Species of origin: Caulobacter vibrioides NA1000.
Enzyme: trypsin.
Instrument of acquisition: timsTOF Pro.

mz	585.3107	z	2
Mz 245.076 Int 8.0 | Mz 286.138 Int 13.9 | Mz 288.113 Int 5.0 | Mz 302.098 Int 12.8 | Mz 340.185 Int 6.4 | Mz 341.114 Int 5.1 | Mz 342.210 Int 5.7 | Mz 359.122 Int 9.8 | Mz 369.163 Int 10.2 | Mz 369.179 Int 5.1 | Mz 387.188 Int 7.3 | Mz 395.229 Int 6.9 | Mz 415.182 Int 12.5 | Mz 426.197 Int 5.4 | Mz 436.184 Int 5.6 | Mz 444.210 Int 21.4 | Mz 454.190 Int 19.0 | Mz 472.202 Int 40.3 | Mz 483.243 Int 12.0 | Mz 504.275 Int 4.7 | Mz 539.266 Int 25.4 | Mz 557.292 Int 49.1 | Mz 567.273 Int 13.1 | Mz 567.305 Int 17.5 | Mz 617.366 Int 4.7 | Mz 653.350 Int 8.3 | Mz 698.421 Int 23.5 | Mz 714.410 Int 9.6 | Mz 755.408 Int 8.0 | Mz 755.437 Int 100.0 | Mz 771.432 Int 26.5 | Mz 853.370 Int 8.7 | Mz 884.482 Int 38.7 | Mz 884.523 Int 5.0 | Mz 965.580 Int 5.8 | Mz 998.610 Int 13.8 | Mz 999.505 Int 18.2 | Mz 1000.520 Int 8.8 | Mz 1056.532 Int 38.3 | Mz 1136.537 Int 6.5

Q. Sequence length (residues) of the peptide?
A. The peptide is 11 residues long.

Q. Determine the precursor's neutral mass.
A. Subtract 1.00728 from the m/z and multiply the result by 2: 1168.607 Da.

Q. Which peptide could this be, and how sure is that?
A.
1. LGDEGIPELAR	high, 99%

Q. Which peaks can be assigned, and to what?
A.
- 698.421: y6
- 755.437: y7 +G
- 884.482: y8 +E
- 999.505: y9 +D
- 1056.532: y10 +G
- 286.138: b3 +LGD
- 415.182: b4 +E
- 472.202: b5 +G
- 342.210: y3-NH3
- 454.190: b5-H2O
- 567.273: b6-H2O
- 387.188: a4
- 444.210: a5
- 245.076: DE internal
- 302.098: GDE internal
- 340.185: IPE internal